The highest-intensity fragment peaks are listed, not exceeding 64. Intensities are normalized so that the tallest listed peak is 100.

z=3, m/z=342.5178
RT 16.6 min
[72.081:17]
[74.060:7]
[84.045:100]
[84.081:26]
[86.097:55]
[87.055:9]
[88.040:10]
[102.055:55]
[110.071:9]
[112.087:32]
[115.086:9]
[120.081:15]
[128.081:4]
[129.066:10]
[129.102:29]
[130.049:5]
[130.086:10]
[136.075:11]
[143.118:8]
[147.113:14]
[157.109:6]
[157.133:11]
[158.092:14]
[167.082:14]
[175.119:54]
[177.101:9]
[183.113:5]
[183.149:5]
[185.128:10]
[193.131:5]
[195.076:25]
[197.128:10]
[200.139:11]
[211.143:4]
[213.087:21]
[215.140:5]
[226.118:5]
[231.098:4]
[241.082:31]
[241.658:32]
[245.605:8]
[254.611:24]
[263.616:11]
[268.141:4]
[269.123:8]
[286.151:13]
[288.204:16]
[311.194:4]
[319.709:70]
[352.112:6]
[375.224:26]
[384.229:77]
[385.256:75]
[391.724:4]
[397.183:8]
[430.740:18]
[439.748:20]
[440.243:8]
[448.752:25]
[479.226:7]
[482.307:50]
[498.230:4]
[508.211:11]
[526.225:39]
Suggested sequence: EEERPPLR (99%)
Formula: C43H72N14O15 | Theoretical neutral mass: 1024.5302 Da | Precursor error: +1.4 ppm | Explained intensity: 66% | Organism: Bos taurus | Measured neutral mass: 1024.532 Da | Order not shown by the fragments: none
Fragment ions:
[72.081:17] [n/a]
[74.060:7] [n/a]
[84.045:100] [Imm-E-H2O]
[84.081:26] [n/a]
[86.097:55] [Imm-L/I]
[87.055:9] [n/a]
[88.040:10] [n/a]
[102.055:55] [a1+]
[110.071:9] [n/a]
[112.087:32] [Imm-R-NH3]
[115.086:9] [n/a]
[120.081:15] [n/a]
[128.081:4] [n/a]
[129.066:10] [n/a]
[129.102:29] [n/a]
[130.049:5] [n/a]
[130.086:10] [n/a]
[136.075:11] [n/a]
[143.118:8] [n/a]
[147.113:14] [n/a]
[157.109:6] [y1-H2O+]
[157.133:11] [n/a]
[158.092:14] [y1-NH3+]
[167.082:14] [n/a]
[175.119:54] [y1+]
[177.101:9] [n/a]
[183.113:5] [n/a]
[183.149:5] [internal PL-CO]
[185.128:10] [n/a]
[193.131:5] [y3++]
[195.076:25] [n/a]
[197.128:10] [n/a]
[200.139:11] [n/a]
[211.143:4] [internal PL]
[213.087:21] [n/a]
[215.140:5] [n/a]
[226.118:5] [n/a]
[231.098:4] [a2+]
[241.082:31] [b2-H2O+]
[241.658:32] [y4++]
[245.605:8] [n/a]
[254.611:24] [n/a]
[263.616:11] [b4-H2O++]
[268.141:4] [internal ER-H2O]
[269.123:8] [n/a]
[286.151:13] [internal ER]
[288.204:16] [y2+]
[311.194:4] [y5-NH3++]
[319.709:70] [y5++]
[352.112:6] [n/a]
[375.224:26] [y6-H2O++]
[384.229:77] [y6++]
[385.256:75] [y3+]
[391.724:4] [n/a]
[397.183:8] [n/a]
[430.740:18] [n/a]
[439.748:20] [y7-H2O++]
[440.243:8] [n/a]
[448.752:25] [y7++]
[479.226:7] [n/a]
[482.307:50] [y4+]
[498.230:4] [n/a]
[508.211:11] [n/a]
[526.225:39] [b4-H2O+]

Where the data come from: The sample was sourced from Bos taurus. The sample: strain: German Holstein; material: kidney cortex and medulla; medium: total mixed ration, 15% crude protein. The peptides come from proteins digested with trypsin. Data acquired on Q Exactive HF.